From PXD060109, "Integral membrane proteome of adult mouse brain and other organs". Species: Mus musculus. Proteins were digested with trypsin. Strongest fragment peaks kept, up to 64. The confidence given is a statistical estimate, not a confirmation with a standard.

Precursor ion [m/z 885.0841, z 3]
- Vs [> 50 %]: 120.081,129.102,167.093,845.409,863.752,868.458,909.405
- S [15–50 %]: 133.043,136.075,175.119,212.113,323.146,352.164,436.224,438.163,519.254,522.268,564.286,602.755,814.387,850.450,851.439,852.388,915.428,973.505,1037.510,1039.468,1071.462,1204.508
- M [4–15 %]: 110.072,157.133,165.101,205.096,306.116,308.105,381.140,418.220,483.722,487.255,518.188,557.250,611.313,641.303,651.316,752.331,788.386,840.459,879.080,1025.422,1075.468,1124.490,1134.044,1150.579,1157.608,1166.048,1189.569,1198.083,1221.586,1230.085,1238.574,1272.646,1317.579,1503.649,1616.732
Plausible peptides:
1. H[Carbamidomethyl]QIQSYTC[Carbamidomethyl]EIDALKGTNDSLM[Oxidation]R: 85%
Theoretical neutral mass: 2652.2272 Da | Mass error: +1.2 ppm | Backbone bonds with an ion: 17 of 21 | Order taken from the database: T16-D18, S19-M21
Assignments:
m/z 175.12: y1 +R
m/z 522.27: y4 +SLM[Oxidation]
m/z 852.39: y7 +TND
m/z 909.41: y8 +G
m/z 1037.51: y9 +K
m/z 519.25: y9 2+
m/z 1150.58: y10 +L
m/z 611.31: y11 2+ +A
m/z 1166.05: y20 2+
m/z 1230.09: y21 2+ +Q
m/z 323.15: b2 +H[Carbamidomethyl]Q
m/z 436.22: b3 +I
m/z 564.29: b4 +Q
m/z 651.32: b5 +S
m/z 814.39: b6 +Y
m/z 915.43: b7 +T
m/z 1075.47: b8 +C[Carbamidomethyl]
m/z 1204.51: b9 +E
m/z 602.76: b9 2+
m/z 1317.58: b10 +I
m/z 1503.65: b12 +DA
m/z 752.33: b12 2+
m/z 1616.73: b13 +L
m/z 788.39: y7-CH4SO
m/z 845.41: y8-CH4SO
m/z 973.51: y9-CH4SO
m/z 487.26: y9-CH4SO 2+
m/z 1272.65: y12-CH4SO
m/z 1134.04: y20-CH4SO 2+
m/z 1198.08: y21-CH4SO 2+
m/z 1221.59: y21-NH3 2+
m/z 306.12: b2-NH3
m/z 418.22: b3-H2O
m/z 167.09: a1
m/z 863.75: precursor-CH4SO 3+
m/z 879.08: precursor-H2O 3+
m/z 518.19: internal C[Carbamidomethyl]EID
m/z 110.07: imm. H
m/z 133.04: imm. C(cam)
m/z 136.08: imm. Y